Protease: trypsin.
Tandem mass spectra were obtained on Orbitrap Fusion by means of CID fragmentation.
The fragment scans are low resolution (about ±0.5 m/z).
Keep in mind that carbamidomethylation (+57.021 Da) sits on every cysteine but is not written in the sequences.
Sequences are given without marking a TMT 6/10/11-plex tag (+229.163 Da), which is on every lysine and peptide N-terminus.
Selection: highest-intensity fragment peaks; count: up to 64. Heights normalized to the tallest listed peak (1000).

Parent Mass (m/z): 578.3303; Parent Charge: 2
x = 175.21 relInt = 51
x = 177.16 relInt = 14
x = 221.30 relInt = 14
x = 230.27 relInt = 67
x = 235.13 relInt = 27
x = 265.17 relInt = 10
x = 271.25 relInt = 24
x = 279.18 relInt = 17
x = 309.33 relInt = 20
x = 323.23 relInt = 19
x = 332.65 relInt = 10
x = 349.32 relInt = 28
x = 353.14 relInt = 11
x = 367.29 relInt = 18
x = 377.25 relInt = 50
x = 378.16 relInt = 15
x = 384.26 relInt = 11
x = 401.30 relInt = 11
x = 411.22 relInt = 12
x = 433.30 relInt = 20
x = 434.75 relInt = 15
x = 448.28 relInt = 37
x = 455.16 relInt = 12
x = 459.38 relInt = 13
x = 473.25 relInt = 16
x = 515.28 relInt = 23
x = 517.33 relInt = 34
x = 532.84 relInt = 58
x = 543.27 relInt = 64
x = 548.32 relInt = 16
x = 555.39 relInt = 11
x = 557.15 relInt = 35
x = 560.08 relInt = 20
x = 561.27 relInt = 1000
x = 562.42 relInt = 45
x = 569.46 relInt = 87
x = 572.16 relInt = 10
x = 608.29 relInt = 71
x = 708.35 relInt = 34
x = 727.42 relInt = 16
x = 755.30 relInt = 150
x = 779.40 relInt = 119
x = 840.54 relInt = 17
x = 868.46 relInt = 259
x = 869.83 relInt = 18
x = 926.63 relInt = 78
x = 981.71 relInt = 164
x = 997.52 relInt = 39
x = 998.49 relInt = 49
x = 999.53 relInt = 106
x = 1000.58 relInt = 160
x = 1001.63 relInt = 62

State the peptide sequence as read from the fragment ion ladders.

For precursor m/z 578.3303 and charge 2+: neutral mass 1154.646 Da.

Take water plus a proton (19.018) as the start and read the y series from the C-terminus:
y1 175.21: +156.19 = R
y3 401.30: +226.09 = a mass that would fit E + P, or L/I + L/I
y5 708.35: +307.05 = a mass that would fit C(+57.02) + F, or C(+57.02) + M(+15.99)
y6 779.40: +71.05 = A
The gap from the last y ion to the whole peptide (MH+) is 376.25, which corresponds to F with the terminal +229.16

b-ion series, N-terminus onward, starting at 1.007 (a proton):
b1 377.25: +376.24 = F with the terminal +229.16
b2 448.28: +71.03 = A
b3 608.29: +160.01 = C(+57.02)
b4 755.30: +147.01 = F
b5 868.46: +113.16 = L/I
b6 981.71: +113.25 = L/I
Step from the last b ion to MH+ less water: 155.93 = R

Peptide match FACFLIR; calc. mass 1154.647 Da. The mass differences alone cannot distinguish L from I.

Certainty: high, 99%
Ion assignments:
ion	m/z
y1+	175.21
y2-NH3+	271.25
a1+	349.32
b1+	377.25
b1+ iso1	378.16
y3+	401.30
b2+	448.28
precursor-H2O++	569.46
b3+	608.29
y5+	708.35
b4+	755.30
y6+	779.40
b5+	868.46
b6+	981.71